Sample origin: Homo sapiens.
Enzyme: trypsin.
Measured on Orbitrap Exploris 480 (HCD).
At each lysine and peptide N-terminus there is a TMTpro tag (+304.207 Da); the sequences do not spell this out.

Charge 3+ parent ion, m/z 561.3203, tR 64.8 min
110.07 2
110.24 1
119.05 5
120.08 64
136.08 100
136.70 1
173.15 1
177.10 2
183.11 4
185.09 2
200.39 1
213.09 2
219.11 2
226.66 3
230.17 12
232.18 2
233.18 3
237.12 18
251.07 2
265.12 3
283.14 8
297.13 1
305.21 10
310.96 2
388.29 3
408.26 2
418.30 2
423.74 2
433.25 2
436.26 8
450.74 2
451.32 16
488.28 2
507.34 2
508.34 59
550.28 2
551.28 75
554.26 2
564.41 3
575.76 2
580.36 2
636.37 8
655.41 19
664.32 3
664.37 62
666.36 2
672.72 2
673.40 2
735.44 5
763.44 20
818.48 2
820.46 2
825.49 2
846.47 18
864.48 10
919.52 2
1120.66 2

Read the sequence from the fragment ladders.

The precursor appears at m/z 561.3203 with charge 3+; its neutral mass is 1680.939 Da.

Reading from the C-terminal end, the y series starts at water plus a proton (19.018):
y1 451.32: +432.30 = K(+304.21)
y2 508.34: +57.02 = G
y3 655.41: +147.07 = F
y4 818.48: +163.07 = Y
y5 919.52: +101.04 = T
From the last y ion to the whole peptide (MH+): 762.43 = residues left unassigned

b series, N-terminal end first, starting from the mass of a proton (1.007):
b1 436.26: +435.25 = M with the terminal +304.21
b2 551.28: +115.02 = D
b3 664.37: +113.09 = L/I
b4 763.44: +99.07 = V
b5 864.48: +101.04 = T

Spectrum assigned to MDLVTYFGK (calc. 1680.941 Da). The steps do not tell L from I, so the letters chosen there are not shown by the ladders.

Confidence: 0.99
Peak annotations: 120.08 = Imm-F, 136.08 = Imm-Y, 237.12 = internal-TY-CO, 265.12 = internal-TY, 305.21 = tag ion, 408.26 = a1, 436.26 = b1, 451.32 = y1, 508.34 = y2, 551.28 = b2, 636.37 = a3, 655.41 = y3, 664.37 = b3, 735.44 = a4, 763.44 = b4, 818.48 = y4, 846.47 = b5-H2O, 864.48 = b5, 919.52 = y5